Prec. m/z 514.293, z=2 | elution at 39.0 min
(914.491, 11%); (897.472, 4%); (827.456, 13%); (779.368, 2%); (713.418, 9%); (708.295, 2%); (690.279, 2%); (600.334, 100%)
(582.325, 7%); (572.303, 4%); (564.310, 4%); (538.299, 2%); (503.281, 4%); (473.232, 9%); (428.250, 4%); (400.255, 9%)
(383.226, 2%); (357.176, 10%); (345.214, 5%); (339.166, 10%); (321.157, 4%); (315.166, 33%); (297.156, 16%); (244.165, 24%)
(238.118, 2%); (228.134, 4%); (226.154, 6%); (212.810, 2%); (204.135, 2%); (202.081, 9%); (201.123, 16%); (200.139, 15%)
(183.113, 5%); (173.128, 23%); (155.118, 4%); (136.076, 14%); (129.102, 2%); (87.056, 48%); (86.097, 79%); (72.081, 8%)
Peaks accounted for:
| m/z | ion |
|---|---|
| 244.17 | y2 +PK |
| 345.21 | y3 +T |
| 503.28 | y5 +GT |
| 600.33 | y6 +P |
| 713.42 | y7 +L |
| 827.46 | y8 +N |
| 914.49 | y9 +S |
| 201.12 | b2 +LS |
| 315.17 | b3 +N |
| 428.25 | b4 +L |
| 582.33 | b6 +PG |
| 129.10 | y1-H2O |
| 226.15 | y2-H2O |
| 897.47 | y9-NH3 |
| 183.11 | b2-H2O |
| 297.16 | b3-H2O |
| 564.31 | b6-H2O |
| 173.13 | a2 |
| 400.26 | a4 |
| 200.14 | NL-CO internal |
| 202.08 | SN internal |
| 228.13 | NL internal |
| 357.18 | PGTT internal |
| 86.10 | L/I immonium |
| 87.06 | N immonium |
Possible identities: {"LSNLPGTTPK": "99%"}
Modified residues: none
Share of listed intensity explained: 87%
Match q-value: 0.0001

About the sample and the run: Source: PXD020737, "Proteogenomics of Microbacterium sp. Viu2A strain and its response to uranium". The sample was obtained from Microbacterium sp. Sample details: strain: Viu2A. The sample was digested using trypsin. The spectra were recorded on Q Exactive HF.